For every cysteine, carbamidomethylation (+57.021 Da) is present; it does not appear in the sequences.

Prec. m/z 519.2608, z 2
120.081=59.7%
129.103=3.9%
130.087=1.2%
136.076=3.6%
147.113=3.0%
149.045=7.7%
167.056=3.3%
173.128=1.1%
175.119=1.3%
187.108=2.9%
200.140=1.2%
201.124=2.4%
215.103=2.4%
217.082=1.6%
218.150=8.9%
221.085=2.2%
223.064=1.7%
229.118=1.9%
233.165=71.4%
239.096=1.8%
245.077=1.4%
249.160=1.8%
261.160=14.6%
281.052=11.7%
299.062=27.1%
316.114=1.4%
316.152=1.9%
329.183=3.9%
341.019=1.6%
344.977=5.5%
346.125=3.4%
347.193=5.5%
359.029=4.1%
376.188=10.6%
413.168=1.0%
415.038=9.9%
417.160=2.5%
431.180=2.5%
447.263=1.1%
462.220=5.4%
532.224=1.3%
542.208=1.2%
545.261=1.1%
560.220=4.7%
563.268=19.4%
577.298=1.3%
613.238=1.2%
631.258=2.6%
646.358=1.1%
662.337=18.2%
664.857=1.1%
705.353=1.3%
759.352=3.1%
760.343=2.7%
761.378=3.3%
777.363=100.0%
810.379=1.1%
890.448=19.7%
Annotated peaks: y1 +K 147.11, y2 +A 218.15, y3 +E 347.19, y4 +D 462.22, y5 +T 563.27, y6 +V 662.34, y7 +D 777.36, y8 +L 890.45, b2 +FL 261.16, b3 +D 376.19, y1-H2O 129.10, y1-NH3 130.09, y2-H2O 200.14, y2-NH3 201.12, y3-H2O 329.18, y5-H2O 545.26, y7-H2O 759.35, y7-NH3 760.34, a2 233.17, int DV-CO 187.11, int DV 215.10, int TD 217.08, int LD 229.12, int DE 245.08, int DEA 316.11, int DVT 316.15, int TDE 346.13, int TDEA 417.16, int DVTD 431.18, imm(F) 120.08
Candidates, best first:
1) FLDVTDEAK, 0.99
Mods: none
Formula: C46H72N10O17
Mass error: -0.6 ppm
Matched intensity: 78%
Cleavages seen: 8 of 8
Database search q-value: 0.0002
From protein: MSHA pilin protein MshB (VC_0408, Q9KUV4)
Organism: Vibrio cholerae

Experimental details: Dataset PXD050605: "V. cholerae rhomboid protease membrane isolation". Organism of origin: Vibrio cholerae O1 biovar El Tor str. N16961. Cells lysed by French Press, membranes pelleted by ultracentrifugation, SDS-PAGE gel cut into 10 bands, in-gel trypsin digestion, nanoLC-MS/MS on Orbitrap Fusion Lumos, data-dependent acquisition. Conditions of this sample: strain: N16961; material: membrane fraction; fraction: gel band 10. The protein sample was treated with trypsin for digestion. Instrument = Orbitrap Fusion Lumos.